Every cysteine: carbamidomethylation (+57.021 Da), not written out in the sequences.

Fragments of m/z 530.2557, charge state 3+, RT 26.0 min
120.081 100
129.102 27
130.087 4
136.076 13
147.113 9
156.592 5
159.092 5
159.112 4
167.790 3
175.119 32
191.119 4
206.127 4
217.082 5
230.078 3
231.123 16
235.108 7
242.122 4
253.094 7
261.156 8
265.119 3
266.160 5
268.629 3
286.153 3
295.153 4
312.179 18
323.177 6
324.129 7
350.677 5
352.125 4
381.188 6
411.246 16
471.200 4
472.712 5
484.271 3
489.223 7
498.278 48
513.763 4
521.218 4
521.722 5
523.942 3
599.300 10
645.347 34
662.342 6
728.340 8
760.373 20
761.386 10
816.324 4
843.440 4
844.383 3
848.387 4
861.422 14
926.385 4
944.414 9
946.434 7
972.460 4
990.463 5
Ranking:
#1 KHDAFETDFSVHR (secure)
Modifications: none
Precursor error: +1.4 ppm
Intensity explained: 67%
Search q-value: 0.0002
Neutral mass: 1587.745 Da
Order not fixed by the main ion series: K1-H2, A4-F5
Peak identities:
175.119 y1 +R
312.179 y2 +H
156.592 y2²⁺
411.246 y3 +V
206.127 y3²⁺
498.278 y4 +S
645.347 y5 +F
323.177 y5²⁺
760.373 y6 +D
861.422 y7 +T
990.463 y8 +E
266.160 b2 +KH
381.188 b3 +D
599.300 b5 +AF
728.340 b6 +E
944.414 b8 +TD
472.712 b8²⁺
295.153 y2-NH3
972.460 y8-H2O
217.082 internal TD
235.108 internal FS
253.094 internal HD
324.129 internal HDA
471.200 internal HDAF
120.081 immonium F

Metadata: Protease used: trypsin. The spectra were recorded on Q Exactive HF.